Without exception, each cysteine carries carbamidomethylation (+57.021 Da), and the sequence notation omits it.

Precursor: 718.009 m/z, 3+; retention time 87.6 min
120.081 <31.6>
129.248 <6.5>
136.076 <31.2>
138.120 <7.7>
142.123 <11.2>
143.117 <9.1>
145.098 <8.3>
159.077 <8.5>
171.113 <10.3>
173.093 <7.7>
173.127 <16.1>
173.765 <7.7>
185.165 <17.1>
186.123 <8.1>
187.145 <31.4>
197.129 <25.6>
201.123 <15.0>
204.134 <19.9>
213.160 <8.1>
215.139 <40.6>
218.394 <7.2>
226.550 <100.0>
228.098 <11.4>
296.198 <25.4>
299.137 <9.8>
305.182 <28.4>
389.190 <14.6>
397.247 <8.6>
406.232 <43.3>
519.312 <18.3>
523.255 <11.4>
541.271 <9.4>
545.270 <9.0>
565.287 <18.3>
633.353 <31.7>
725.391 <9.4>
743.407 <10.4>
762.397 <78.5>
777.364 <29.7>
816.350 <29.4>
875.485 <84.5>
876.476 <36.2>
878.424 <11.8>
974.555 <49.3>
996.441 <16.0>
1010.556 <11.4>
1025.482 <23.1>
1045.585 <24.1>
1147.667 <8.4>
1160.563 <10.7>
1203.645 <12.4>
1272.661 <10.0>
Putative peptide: RDDLNSDPTIFTPDGWFR
Conf.: 90%
Modified residues: none
Formula: C96H138N26O31
Theoretical neutral mass: 2151.0021 Da
Explained intensity: 16%
Protein match: AMP-dependent synthetase/ligase domain-containing protein (FOMPIDRAFT_1025485, S8DUH5)
Observed mass: 2151.005 Da
Assignments:
- imm. F, 120.081
- y6, 777.364
- b7, 816.350
- y8, 1025.482
- y4, 565.287
- b9-H2O, 996.441
- y6++, 389.190
- y7, 878.424
- b5-NH3++, 299.137
Likely interfering peptide: LTVTASSTTSGTAVIENLTTGK/3 at m/z 718.05, with y2 204.134, b2 215.139, y3 305.182, y4 406.232, y5 519.312, y6 633.353, y7 762.397, y8 875.485, y9 974.555, y10 1045.585

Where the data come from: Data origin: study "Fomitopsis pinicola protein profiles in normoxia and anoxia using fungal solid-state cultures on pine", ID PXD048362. Species sampled: Fomitopsis pinicola. Cleavage enzyme: trypsin. The mass spectrometer used for acquisition was Orbitrap Exploris 480.